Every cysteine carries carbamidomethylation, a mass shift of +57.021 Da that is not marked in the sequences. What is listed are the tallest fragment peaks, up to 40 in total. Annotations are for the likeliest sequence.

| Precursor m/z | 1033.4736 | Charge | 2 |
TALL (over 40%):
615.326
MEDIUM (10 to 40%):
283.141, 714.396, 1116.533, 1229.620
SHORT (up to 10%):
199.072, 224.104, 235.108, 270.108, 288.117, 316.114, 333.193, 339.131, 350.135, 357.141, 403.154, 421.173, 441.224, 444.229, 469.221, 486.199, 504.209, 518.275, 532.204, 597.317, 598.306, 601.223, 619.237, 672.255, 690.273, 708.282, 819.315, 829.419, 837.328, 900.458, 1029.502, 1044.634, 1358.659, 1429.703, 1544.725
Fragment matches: y2+ +WK 333.193, y4+ +GQ 518.275, y5+ +P 615.326, y6+ +V 714.396, y7+ +D 829.419, y8+ +A 900.458, y9+ +E 1029.502, y10+ +S 1116.533, y11+ +I 1229.620, y12+ +E 1358.659, y13+ +A 1429.703, y14+ +D 1544.725, b3+ +ESA 288.117, b7+ 708.282, b8+ +E 837.328, y3-NH3+ 444.229, b2-H2O+ 199.072, b3-H2O+ 270.108, b4-H2O+ 357.141, b5-H2O+ 504.209, b6-H2O+ 619.237, b7-H2O+ 690.273, b8-H2O+ 819.315, int SF 235.108, int PGQ 283.141, int DAE 316.114, int SFD 350.135, int ASFD 421.173, int PGQW 469.221
Matches: {"ESASFDAEISEADVPGQWK": "high, 99%"}
Share of listed intensity explained: 86%
Backbone bonds with an ion: 13 of 18
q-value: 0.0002
Neutral mass: 2064.933 Da

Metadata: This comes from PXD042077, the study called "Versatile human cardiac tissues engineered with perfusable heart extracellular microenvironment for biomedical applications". The sample was prepared from Sus scrofa domesticus. Digestion: trypsin. Spectra were acquired by HCD fragmentation; the instrument was Q Exactive HF.